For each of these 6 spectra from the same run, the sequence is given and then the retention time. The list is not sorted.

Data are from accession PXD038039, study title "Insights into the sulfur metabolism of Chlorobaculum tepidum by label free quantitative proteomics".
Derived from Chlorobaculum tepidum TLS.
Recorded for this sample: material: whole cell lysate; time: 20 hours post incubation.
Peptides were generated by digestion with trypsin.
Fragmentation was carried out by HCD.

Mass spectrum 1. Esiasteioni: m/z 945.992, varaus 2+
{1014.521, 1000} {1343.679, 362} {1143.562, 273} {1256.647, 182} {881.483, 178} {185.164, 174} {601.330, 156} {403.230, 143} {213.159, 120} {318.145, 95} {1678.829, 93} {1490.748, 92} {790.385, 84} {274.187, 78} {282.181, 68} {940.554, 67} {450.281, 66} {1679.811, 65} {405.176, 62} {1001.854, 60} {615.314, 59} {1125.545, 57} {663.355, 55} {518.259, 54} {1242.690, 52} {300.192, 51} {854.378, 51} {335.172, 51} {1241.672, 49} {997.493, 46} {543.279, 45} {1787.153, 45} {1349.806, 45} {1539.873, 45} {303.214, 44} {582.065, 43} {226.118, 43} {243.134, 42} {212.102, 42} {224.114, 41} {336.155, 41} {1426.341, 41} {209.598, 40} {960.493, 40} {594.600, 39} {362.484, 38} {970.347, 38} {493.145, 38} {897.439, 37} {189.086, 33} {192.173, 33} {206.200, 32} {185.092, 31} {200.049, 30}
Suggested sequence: VISTFSLEPNTLADEVR
Reliability: 99%
Ion assignments:
{1014.521, 1000}[y9] {1343.679, 362}[y12] {1143.562, 273}[y10] {1256.647, 182}[y11] {881.483, 178}[?] {185.164, 174}[a2] {601.330, 156}[?] {403.230, 143}[y3] {213.159, 120}[b2] {318.145, 95}[int. STF-H2O] {1678.829, 93}[y15] {1490.748, 92}[y13] {790.385, 84}[?] {274.187, 78}[y2] {282.181, 68}[b3-H2O] {940.554, 67}[?] {450.281, 66}[?] {1679.811, 65}[?] {405.176, 62}[?] {1001.854, 60}[?] {615.314, 59}[?] {1125.545, 57}[y10-H2O] {663.355, 55}[?] {518.259, 54}[y4] {1242.690, 52}[?] {300.192, 51}[b3] {854.378, 51}[?] {335.172, 51}[?] {1241.672, 49}[?] {997.493, 46}[y9-NH3] {543.279, 45}[?] {1787.153, 45}[?] {1349.806, 45}[?] {1539.873, 45}[?] {303.214, 44}[?] {582.065, 43}[?] {226.118, 43}[?] {243.134, 42}[int. LE] {212.102, 42}[int. PN] {224.114, 41}[?] {336.155, 41}[int. STF] {1426.341, 41}[?] {209.598, 40}[?] {960.493, 40}[?] {594.600, 39}[?] {362.484, 38}[?] {970.347, 38}[?] {493.145, 38}[?] {897.439, 37}[?] {189.086, 33}[int. ST] {192.173, 33}[?] {206.200, 32}[?] {185.092, 31}[?] {200.049, 30}[?]
tR = 140.5 min

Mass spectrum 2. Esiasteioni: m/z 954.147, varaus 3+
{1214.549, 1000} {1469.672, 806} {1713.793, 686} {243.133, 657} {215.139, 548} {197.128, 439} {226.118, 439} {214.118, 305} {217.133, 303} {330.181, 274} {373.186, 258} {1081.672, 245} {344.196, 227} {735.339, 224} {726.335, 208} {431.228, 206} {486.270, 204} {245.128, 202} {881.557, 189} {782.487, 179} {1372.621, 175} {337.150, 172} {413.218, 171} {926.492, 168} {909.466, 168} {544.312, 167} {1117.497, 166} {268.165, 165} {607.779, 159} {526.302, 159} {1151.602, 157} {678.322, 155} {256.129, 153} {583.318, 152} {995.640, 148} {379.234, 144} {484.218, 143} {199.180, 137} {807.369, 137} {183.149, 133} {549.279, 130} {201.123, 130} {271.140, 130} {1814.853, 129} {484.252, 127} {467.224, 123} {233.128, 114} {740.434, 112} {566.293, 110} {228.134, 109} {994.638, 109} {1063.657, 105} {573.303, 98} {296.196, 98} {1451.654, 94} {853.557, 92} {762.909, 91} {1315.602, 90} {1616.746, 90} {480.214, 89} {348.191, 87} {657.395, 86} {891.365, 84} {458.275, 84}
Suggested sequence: IEFPVFSLLTPFPGTPYFEEMKDR
Reliability: 99%
Ion assignments:
{1214.549, 1000}[y9] {1469.672, 806}[y12] {1713.793, 686}[y14] {243.133, 657}[b2] {215.139, 548}[a2] {197.128, 439}[int. PV] {226.118, 439}[?] {214.118, 305}[?] {217.133, 303}[int. FP-CO] {330.181, 274}[int. FSL-H2O] {373.186, 258}[?] {1081.672, 245}[?] {344.196, 227}[int. FPV] {735.339, 224}[y12++] {726.335, 208}[y12-H2O++] {431.228, 206}[int. PVFS] {486.270, 204}[?] {245.128, 202}[int. FP] {881.557, 189}[?] {782.487, 179}[?] {1372.621, 175}[y11] {337.150, 172}[?] {413.218, 171}[?] {926.492, 168}[?] {909.466, 168}[?] {544.312, 167}[int. PVFSL] {1117.497, 166}[y8] {268.165, 165}[?] {607.779, 159}[y9++] {526.302, 159}[?] {1151.602, 157}[?] {678.322, 155}[y5] {256.129, 153}[int. PGT] {583.318, 152}[?] {995.640, 148}[?] {379.234, 144}[?] {484.218, 143}[?] {199.180, 137}[?] {807.369, 137}[y6] {183.149, 133}[?] {549.279, 130}[y4] {201.123, 130}[int. SL] {271.140, 130}[?] {1814.853, 129}[y15] {484.252, 127}[?] {467.224, 123}[?] {233.128, 114}[?] {740.434, 112}[?] {566.293, 110}[?] {228.134, 109}[?] {994.638, 109}[?] {1063.657, 105}[?] {573.303, 98}[?] {296.196, 98}[?] {1451.654, 94}[y12-H2O] {853.557, 92}[?] {762.909, 91}[?] {1315.602, 90}[y10] {1616.746, 90}[y13] {480.214, 89}[?] {348.191, 87}[int. FSL] {657.395, 86}[int. PVFSLL] {891.365, 84}[?] {458.275, 84}[?]
tR = 190.1 min

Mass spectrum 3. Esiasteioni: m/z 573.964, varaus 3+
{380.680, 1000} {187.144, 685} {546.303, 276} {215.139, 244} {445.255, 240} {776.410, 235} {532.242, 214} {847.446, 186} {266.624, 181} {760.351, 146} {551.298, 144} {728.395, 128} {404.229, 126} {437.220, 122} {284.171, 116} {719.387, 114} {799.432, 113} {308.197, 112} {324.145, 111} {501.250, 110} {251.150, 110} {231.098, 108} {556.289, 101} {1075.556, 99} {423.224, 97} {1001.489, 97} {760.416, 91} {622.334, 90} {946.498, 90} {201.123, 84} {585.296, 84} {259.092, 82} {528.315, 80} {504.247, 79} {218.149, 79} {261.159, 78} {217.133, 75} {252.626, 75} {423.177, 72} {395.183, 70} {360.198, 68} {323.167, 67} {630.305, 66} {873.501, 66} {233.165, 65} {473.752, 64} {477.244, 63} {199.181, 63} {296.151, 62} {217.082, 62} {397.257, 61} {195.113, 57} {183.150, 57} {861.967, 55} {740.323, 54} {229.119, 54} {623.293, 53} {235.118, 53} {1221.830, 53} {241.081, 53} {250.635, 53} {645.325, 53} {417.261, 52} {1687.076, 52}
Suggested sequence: HWAHIDIAGPAFWAK
Reliability: 99%
Ion assignments:
{380.680, 1000}[b6++] {187.144, 685}[?] {546.303, 276}[?] {215.139, 244}[?] {445.255, 240}[?] {776.410, 235}[y7] {532.242, 214}[b4] {847.446, 186}[y8] {266.624, 181}[b4++] {760.351, 146}[b6] {551.298, 144}[y4] {728.395, 128}[?] {404.229, 126}[y3] {437.220, 122}[b7++] {284.171, 116}[?] {719.387, 114}[y6] {799.432, 113}[?] {308.197, 112}[?] {324.145, 111}[b2] {501.250, 110}[b9++] {251.150, 110}[int. HI] {231.098, 108}[?] {556.289, 101}[?] {1075.556, 99}[y10] {423.224, 97}[?] {1001.489, 97}[b9] {760.416, 91}[?] {622.334, 90}[y5] {946.498, 90}[?] {201.123, 84}[y2-NH3] {585.296, 84}[b11++] {259.092, 82}[?] {528.315, 80}[?] {504.247, 79}[a4] {218.149, 79}[y2] {261.159, 78}[?] {217.133, 75}[?] {252.626, 75}[?] {423.177, 72}[?] {395.183, 70}[b3] {360.198, 68}[y6++] {323.167, 67}[b5++] {630.305, 66}[?] {873.501, 66}[?] {233.165, 65}[?] {473.752, 64}[?] {477.244, 63}[?] {199.181, 63}[?] {296.151, 62}[a2] {217.082, 62}[?] {397.257, 61}[?] {195.113, 57}[?] {183.150, 57}[?] {861.967, 55}[?] {740.323, 54}[?] {229.119, 54}[int. ID] {623.293, 53}[?] {235.118, 53}[?] {1221.830, 53}[?] {241.081, 53}[?] {250.635, 53}[?] {645.325, 53}[b5] {417.261, 52}[?] {1687.076, 52}[?]
tR = 159.6 min

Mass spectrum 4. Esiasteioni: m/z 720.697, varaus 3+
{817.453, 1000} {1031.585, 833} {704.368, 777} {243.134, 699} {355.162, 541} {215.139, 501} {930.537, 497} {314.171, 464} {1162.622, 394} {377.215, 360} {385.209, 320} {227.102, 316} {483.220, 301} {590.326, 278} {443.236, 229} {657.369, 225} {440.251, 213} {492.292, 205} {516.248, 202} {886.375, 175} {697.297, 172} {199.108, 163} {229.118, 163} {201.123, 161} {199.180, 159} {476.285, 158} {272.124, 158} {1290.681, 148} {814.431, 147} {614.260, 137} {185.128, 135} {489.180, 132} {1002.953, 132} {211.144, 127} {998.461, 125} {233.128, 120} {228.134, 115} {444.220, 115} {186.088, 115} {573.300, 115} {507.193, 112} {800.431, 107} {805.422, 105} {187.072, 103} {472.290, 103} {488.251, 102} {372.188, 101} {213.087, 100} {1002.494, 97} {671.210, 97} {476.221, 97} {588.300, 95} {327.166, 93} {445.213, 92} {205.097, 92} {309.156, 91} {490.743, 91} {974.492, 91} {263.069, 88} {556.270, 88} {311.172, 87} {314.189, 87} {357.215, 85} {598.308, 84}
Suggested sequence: LEAAMPEQQMTLLNNVTTR
Reliability: 99%
Ion assignments:
{817.453, 1000}[y7] {1031.585, 833}[y9] {704.368, 777}[y6] {243.134, 699}[b2] {355.162, 541}[int. PEQ] {215.139, 501}[a2] {930.537, 497}[y8] {314.171, 464}[b3] {1162.622, 394}[y10] {377.215, 360}[y3] {385.209, 320}[b4] {227.102, 316}[int. PE] {483.220, 301}[int. PEQQ] {590.326, 278}[y5] {443.236, 229}[?] {657.369, 225}[?] {440.251, 213}[?] {492.292, 205}[?] {516.248, 202}[b5] {886.375, 175}[?] {697.297, 172}[?] {199.108, 163}[int. PE-CO] {229.118, 163}[?] {201.123, 161}[int. VT] {199.180, 159}[?] {476.285, 158}[y4] {272.124, 158}[int. EAA] {1290.681, 148}[y11] {814.431, 147}[?] {614.260, 137}[int. PEQQM] {185.128, 135}[?] {489.180, 132}[?] {1002.953, 132}[?] {211.144, 127}[?] {998.461, 125}[b9] {233.128, 120}[?] {228.134, 115}[int. LN] {444.220, 115}[?] {186.088, 115}[?] {573.300, 115}[y5-NH3] {507.193, 112}[?] {800.431, 107}[y7-NH3] {805.422, 105}[?] {187.072, 103}[?] {472.290, 103}[?] {488.251, 102}[a5] {372.188, 101}[?] {213.087, 100}[?] {1002.494, 97}[?] {671.210, 97}[?] {476.221, 97}[?] {588.300, 95}[?] {327.166, 93}[?] {445.213, 92}[?] {205.097, 92}[?] {309.156, 91}[?] {490.743, 91}[?] {974.492, 91}[?] {263.069, 88}[?] {556.270, 88}[?] {311.172, 87}[?] {314.189, 87}[?] {357.215, 85}[a4] {598.308, 84}[?]
tR = 133.6 min

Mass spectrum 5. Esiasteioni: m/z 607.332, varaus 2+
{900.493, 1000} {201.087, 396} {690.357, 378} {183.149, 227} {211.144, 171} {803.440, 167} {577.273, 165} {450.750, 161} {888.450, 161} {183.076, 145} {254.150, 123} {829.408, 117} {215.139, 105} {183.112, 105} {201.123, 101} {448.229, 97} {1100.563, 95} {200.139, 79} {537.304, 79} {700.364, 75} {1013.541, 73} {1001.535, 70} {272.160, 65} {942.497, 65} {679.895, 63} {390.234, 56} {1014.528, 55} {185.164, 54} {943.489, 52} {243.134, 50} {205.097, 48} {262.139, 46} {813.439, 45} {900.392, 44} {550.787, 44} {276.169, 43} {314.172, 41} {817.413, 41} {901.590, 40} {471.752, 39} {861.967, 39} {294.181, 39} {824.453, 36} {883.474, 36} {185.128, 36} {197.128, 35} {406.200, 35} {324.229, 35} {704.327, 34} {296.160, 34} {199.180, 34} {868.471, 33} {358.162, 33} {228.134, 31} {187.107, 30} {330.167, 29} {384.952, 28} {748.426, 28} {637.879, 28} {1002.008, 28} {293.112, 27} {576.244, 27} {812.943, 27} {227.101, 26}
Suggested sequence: EALPLLESWR
Reliability: 99%
Ion assignments:
{900.493, 1000}[y7] {201.087, 396}[b2] {690.357, 378}[y5] {183.149, 227}[int. LP-CO] {211.144, 171}[int. LP] {803.440, 167}[y6] {577.273, 165}[y4] {450.750, 161}[y7++] {888.450, 161}[?] {183.076, 145}[b2-H2O] {254.150, 123}[?] {829.408, 117}[?] {215.139, 105}[int. LE-CO] {183.112, 105}[?] {201.123, 101}[?] {448.229, 97}[y3] {1100.563, 95}[?] {200.139, 79}[?] {537.304, 79}[?] {700.364, 75}[?] {1013.541, 73}[?] {1001.535, 70}[?] {272.160, 65}[?] {942.497, 65}[?] {679.895, 63}[?] {390.234, 56}[?] {1014.528, 55}[?] {185.164, 54}[?] {943.489, 52}[?] {243.134, 50}[int. LE] {205.097, 48}[?] {262.139, 46}[?] {813.439, 45}[?] {900.392, 44}[?] {550.787, 44}[?] {276.169, 43}[?] {314.172, 41}[b3] {817.413, 41}[?] {901.590, 40}[?] {471.752, 39}[?] {861.967, 39}[?] {294.181, 39}[?] {824.453, 36}[?] {883.474, 36}[y7-NH3] {185.128, 36}[int. AL] {197.128, 35}[?] {406.200, 35}[?] {324.229, 35}[int. LPL] {704.327, 34}[?] {296.160, 34}[b3-H2O] {199.180, 34}[?] {868.471, 33}[?] {358.162, 33}[?] {228.134, 31}[?] {187.107, 30}[?] {330.167, 29}[int. LES] {384.952, 28}[?] {748.426, 28}[b7-H2O] {637.879, 28}[?] {1002.008, 28}[?] {293.112, 27}[?] {576.244, 27}[?] {812.943, 27}[?] {227.101, 26}[?]
tR = 147.3 min

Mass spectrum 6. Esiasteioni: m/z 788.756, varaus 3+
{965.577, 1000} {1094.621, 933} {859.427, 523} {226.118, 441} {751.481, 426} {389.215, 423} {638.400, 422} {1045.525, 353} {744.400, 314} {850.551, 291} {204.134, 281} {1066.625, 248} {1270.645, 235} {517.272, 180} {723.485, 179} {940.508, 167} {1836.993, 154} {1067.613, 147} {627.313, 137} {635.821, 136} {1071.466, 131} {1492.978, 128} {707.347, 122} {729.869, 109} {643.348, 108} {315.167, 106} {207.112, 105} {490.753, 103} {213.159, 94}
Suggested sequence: ATRPIVIVDEPQSVDGGLQGQGK
Reliability: 99%
Ion assignments:
{965.577, 1000}[b9] {1094.621, 933}[b10] {859.427, 523}[y9] {226.118, 441}[int. PQ] {751.481, 426}[b7] {389.215, 423}[y4] {638.400, 422}[b6] {1045.525, 353}[y11] {744.400, 314}[y8] {850.551, 291}[b8] {204.134, 281}[y2] {1066.625, 248}[a10] {1270.645, 235}[y13] {517.272, 180}[y5] {723.485, 179}[a7] {940.508, 167}[?] {1836.993, 154}[?] {1067.613, 147}[?] {627.313, 137}[y13-NH3++] {635.821, 136}[y13++] {1071.466, 131}[?] {1492.978, 128}[?] {707.347, 122}[?] {729.869, 109}[?] {643.348, 108}[?] {315.167, 106}[y3-NH3] {207.112, 105}[?] {490.753, 103}[?] {213.159, 94}[int. IV]
tR = 105.8 min